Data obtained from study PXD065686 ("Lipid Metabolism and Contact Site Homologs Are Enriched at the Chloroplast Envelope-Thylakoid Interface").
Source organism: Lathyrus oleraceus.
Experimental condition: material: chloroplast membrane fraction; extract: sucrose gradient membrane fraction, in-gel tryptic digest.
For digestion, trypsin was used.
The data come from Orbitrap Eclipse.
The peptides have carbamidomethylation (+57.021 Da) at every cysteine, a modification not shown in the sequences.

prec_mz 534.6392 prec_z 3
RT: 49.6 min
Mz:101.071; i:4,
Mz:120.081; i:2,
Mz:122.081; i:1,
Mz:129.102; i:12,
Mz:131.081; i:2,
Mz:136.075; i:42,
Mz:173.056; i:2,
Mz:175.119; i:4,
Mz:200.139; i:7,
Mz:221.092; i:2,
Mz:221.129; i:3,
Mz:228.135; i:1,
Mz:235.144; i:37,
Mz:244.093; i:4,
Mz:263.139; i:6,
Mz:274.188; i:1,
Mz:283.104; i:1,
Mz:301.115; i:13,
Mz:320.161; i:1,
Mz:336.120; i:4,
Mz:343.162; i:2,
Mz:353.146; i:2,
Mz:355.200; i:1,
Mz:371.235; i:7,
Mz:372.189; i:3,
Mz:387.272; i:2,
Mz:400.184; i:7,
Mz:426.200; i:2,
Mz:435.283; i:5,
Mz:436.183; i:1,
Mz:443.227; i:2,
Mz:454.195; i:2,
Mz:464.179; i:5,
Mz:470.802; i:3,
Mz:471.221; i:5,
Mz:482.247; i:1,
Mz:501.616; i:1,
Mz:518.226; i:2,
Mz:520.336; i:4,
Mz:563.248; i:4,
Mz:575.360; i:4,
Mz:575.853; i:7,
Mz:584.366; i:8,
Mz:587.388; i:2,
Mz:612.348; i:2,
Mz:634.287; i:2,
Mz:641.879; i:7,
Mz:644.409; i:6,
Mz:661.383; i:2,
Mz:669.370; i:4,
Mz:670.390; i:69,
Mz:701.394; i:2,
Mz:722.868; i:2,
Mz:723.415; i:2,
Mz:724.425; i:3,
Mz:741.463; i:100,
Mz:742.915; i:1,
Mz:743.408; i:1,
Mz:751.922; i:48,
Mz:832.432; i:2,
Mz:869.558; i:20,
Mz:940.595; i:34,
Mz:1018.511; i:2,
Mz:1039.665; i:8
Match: VYGDQVAKPGSIIVR
Confidence: confident
Chemical formula: C72H120N20O21 | Monoisotopic mass: 1600.8937 Da | Explained intensity: 88% | Protein: Large ribosomal subunit protein bL27c (KIW84_056036, A0A9D5AM20) | Residues: 82-96 | Observed mass: 1600.896 Da | Residues the ladder does not order: S11-I12
Peak labels: imm. Q at 101.071, imm. Y at 136.075, int GD at 173.056, y1+ at 175.119, int AK at 200.139, int YG at 221.092, int QV at 228.135, a2+ at 235.144, int DQ at 244.093, b2+ at 263.139, y2+ at 274.188, int GDQ at 301.115, b3+ at 320.161, int YGD at 336.120, int DQV at 343.162, int PGSI at 355.200, y7++ at 371.235, y3+ at 387.272, int GDQV at 400.184, y8++ at 435.283, int YGDQ at 464.179, y9++ at 470.802, y14+++ at 501.616, y10++ at 520.336, b5+ at 563.248, y11-H2O++ at 575.360, y11-NH3++ at 575.853, y11++ at 584.366, y5+ at 587.388, y12++ at 641.879, y6+ at 644.409, y13-H2O++ at 661.383, y13++ at 670.390, y7+ at 741.463, y14-H2O++ at 742.915, y14-NH3++ at 743.408, y14++ at 751.922, y8+ at 869.558, y9+ at 940.595, y10+ at 1039.665
Probable second peptide in the scan: SAPESIWYGPDRPK (3+), giving y5+ at 612.348, y6+ at 669.370, y7+ at 832.432, y8+ at 1018.511